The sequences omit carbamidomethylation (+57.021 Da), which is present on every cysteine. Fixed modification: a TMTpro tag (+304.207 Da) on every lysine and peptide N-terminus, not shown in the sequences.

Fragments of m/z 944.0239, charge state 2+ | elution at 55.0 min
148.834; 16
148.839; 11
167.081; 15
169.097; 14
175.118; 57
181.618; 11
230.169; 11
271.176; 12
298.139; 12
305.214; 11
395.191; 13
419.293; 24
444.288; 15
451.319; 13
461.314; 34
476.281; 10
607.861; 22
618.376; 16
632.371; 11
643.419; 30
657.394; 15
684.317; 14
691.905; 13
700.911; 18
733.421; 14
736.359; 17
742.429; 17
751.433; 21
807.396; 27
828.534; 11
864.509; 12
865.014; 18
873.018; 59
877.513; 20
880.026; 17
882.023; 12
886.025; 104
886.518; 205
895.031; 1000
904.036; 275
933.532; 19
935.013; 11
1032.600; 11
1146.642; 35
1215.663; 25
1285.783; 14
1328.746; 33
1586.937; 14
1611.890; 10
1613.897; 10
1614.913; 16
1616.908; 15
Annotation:
y1 175.118
y4 476.281
y6 632.371
y7 733.421
y9 933.532
y10 1032.600
y11 1146.642
b1 461.314
y2-NH3 271.176
y12-H3PO4 1215.663
y13-H3PO4 1328.746
b3-H3PO4 643.419
b9-H3PO4++ 607.861
b10-H3PO4++ 657.394
b11-H3PO4++ 700.911
b12-H3PO4++ 751.433
precursor-H3PO4++ 895.031
precursor-H2O++ 935.013
whole tag 305.214
Sequence: RLS(+79.97)NVSLTGVSTIR (confidence 0.99)
PTMs: phosphorylation on S3; Formula: C71[13C]7H141N22[15N]2O27P; Precursor mass error: +1.1 ppm; Bond coverage: 8 of 13; Source protein: Serine/threonine-protein kinase D1 (PRKD1, Q15139); Species: Homo sapiens; Measured neutral mass: 1886.033 Da; Order taken from the database: L2-S3, S6-L7, G9-V10, S11-I13

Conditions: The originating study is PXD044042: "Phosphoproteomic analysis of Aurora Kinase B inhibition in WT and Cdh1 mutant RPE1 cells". Organism of origin: Homo sapiens. Conditions of this sample: strain: RPE1; material: cells; tmt mix: wild type and Cdh1 mutant, barasertib and untreated. Protease: trypsin. Spectra from Orbitrap Eclipse, fragmentation method HCD.